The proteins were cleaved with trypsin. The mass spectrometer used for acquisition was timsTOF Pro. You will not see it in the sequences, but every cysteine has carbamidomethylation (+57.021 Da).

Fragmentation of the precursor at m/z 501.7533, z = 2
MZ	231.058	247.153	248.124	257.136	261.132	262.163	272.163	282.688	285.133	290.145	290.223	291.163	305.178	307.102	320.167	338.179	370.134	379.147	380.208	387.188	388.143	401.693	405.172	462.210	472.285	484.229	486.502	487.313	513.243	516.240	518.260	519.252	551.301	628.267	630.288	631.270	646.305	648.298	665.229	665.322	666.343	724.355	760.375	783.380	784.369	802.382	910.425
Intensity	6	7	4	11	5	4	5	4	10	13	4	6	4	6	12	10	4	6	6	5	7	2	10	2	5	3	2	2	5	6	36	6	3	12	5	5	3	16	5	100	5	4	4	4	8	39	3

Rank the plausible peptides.
SLHFLDDR
Assignment confidence: high
Next best: none

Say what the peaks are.
int(DD) 231.058
int(HF) 285.133
y2 290.145
b3-18 320.167
b3 338.179
y3-17 388.143
y6^2 401.693
y3 405.172
int(HFLD) 513.243
y4 518.260
y5-17 648.298
y5 665.322
y6-18 784.369
y6 802.382

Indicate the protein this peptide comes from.
N-acetylglucosamine-6-sulfatase (gnsb, A0A8L0DPZ7, Oncorhynchus mykiss), residues 207 to 214; number of other genes with the same peptide: 4.

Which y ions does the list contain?
y2, y3, y4, y5 and y6.